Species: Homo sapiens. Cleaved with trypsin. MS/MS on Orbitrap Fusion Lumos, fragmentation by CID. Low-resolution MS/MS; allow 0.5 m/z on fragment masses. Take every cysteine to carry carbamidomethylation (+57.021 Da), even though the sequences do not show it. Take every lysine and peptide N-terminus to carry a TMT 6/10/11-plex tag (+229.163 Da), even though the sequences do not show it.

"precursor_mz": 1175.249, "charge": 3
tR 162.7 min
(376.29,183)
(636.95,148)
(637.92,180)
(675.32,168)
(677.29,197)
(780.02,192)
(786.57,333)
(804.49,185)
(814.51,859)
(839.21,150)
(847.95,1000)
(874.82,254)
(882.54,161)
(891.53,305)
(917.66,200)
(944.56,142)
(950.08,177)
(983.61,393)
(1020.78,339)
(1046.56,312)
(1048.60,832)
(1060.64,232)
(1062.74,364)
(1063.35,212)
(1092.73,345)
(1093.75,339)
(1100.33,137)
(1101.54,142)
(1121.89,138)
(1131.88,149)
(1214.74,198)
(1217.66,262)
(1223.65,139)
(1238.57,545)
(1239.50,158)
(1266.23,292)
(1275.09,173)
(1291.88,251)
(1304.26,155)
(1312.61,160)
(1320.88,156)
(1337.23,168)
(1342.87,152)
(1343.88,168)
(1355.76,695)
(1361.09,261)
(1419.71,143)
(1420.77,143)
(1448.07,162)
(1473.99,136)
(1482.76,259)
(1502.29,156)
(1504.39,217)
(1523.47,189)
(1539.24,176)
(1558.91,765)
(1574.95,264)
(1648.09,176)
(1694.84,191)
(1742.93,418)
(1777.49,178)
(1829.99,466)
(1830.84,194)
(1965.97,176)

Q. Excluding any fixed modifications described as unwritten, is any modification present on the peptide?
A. None to report.

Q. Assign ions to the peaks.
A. {"847.95": "b14^2", "814.51": "b6", "1048.60": "b8", "1558.91": "y12", "1355.76": "y23^2", "1238.57": "y21^2", "1829.99": "y15", "1742.93": "y14", "983.61": "b17^2", "1046.56": "y7", "891.53": "b15^2", "1574.95": "b28^2", "1361.09": "b24^2", "1482.76": "b26^2", "1291.88": "y9", "1060.64": "b19^2", "917.66": "y6", "1830.84": "y15 M+1", "780.02": "y12^2", "1694.84": "b14", "804.49": "y5", "376.29": "y1", "637.92": "b10^2", "1539.24": "b27^2", "1965.97": "b17", "882.54": "b15-18^2", "1304.26": "b23^2"}

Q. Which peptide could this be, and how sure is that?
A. {"AAQQGEPHPEFSADSPSPGLNMELEDIAK": "very strong, 99%"}

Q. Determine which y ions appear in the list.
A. y1, y5, y6, y7, y9, y12, y14, y15, y21 and y23.